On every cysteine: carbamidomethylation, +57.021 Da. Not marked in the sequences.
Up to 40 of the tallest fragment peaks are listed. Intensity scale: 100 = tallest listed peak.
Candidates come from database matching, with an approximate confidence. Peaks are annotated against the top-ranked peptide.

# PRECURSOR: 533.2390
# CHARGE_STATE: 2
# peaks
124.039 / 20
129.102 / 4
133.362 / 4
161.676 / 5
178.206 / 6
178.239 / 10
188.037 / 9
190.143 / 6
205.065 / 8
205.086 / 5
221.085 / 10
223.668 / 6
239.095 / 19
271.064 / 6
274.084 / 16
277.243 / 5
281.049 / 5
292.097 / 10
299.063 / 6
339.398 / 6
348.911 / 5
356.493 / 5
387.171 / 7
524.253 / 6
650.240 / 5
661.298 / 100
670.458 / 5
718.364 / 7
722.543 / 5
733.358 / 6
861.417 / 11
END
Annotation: [(661.298, "y5"), (861.417, "y7"), (205.065, "b2"), (292.097, "b3"), (129.102, "y1-H2O"), (274.084, "b3-H2O"), (387.171, "b4-H2O")]
Best candidate: GM(ox)SIPECQK
Confidence: high
Competing matches: -
Chemical formula: C42H72N12O16S2
Calculated mass: 1064.4631 Da
Precursor mass error: +0.4 ppm
Bonds covered: 3 of 8
From protein: Citrate synthase (LOC113496076, A0A7E5VS57)
Location: 97-105
Neutral mass: 1064.463 Da
Stretches of unproven order: G1-M2, P5-K9

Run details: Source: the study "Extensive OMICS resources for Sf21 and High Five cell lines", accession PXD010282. Species in the dataset: Spodoptera frugiperda and Trichoplusia ni. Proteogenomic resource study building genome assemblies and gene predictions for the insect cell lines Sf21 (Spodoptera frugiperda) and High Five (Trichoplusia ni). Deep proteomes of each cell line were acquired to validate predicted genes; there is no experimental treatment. Sample conditions: strain: High Five; material: cells; extract: tryptic peptides, high pH reversed-phase prefractionated; method: MaxQuant Andromeda peak list, HCD FTMS. Protein cleavage by trypsin. Peaks come from MaxQuant's processed lists, in which most multiply charged fragments are given as 1+.